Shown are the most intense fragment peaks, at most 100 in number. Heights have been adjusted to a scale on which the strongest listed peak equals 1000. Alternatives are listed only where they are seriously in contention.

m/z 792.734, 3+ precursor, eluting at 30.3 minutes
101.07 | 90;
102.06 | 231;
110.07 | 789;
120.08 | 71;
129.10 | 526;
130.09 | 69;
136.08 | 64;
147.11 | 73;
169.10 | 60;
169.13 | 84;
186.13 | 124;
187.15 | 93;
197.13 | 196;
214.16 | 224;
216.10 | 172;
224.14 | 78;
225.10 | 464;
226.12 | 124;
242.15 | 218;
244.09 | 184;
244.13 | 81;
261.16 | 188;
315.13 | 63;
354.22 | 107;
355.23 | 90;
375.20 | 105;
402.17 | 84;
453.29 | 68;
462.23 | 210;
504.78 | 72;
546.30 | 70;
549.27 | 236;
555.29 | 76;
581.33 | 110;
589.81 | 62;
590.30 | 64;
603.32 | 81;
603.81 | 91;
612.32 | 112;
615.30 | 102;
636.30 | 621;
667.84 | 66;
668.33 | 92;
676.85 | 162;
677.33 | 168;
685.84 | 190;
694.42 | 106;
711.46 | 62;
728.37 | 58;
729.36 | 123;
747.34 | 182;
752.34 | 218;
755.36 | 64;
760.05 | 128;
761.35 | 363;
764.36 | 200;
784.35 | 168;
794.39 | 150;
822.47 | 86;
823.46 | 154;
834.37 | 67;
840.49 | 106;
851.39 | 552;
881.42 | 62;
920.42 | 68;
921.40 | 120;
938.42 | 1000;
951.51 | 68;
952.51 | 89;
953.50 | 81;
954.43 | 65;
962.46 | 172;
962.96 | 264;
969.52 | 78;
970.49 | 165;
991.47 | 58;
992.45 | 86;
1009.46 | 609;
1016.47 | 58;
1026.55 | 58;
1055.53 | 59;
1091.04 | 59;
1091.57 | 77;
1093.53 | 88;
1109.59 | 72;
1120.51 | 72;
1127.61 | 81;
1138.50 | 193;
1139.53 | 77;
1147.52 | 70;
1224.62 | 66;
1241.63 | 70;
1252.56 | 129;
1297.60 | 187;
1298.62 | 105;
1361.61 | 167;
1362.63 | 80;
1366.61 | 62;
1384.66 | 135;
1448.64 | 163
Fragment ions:
  147.11 y_1
  261.16 y_2
  462.23 y_4
  881.42 y_7
  1147.52 y_9
  962.46 y_16 2+
  197.13 b_2
  453.29 b_5
  129.10 y_1-H2O
  130.09 y_1-NH3
  244.13 y_2-NH3
  992.45 y_8-H2O
  169.13 a_2
  101.07 imm. Q
  102.06 imm. E
  110.07 imm. H
  120.08 imm. F
  136.08 imm. Y
  962.96 y_16 2+ M+1
Rank 1: VPAGKPLNSFAFHEQYQNSNK (90%)
Modifications: none
Calculated mass: 2375.1658 Da
Intensity explained: 22%
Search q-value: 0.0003
Species: Saccharomyces cerevisiae
Measured neutral mass: 2375.180 Da
Residues the ladder does not order: V1-P2, A3-K5, P6-F12, H13-E14, Q15-Q17, N18-S19
Likely also present: QLIKDIEEGTNEASSQSSSNNK (3+), giving b_2 242.15, y_3 375.20, y_5 549.27, y_6 636.30, y_7 764.36, b_7 840.49, y_8 851.39, y_9 938.42, y_10 1009.46, b_9 1026.55, y_11 1138.50

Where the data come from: Source species: Saccharomyces cerevisiae. The digest was prepared with trypsin. Fragmentation: HCD.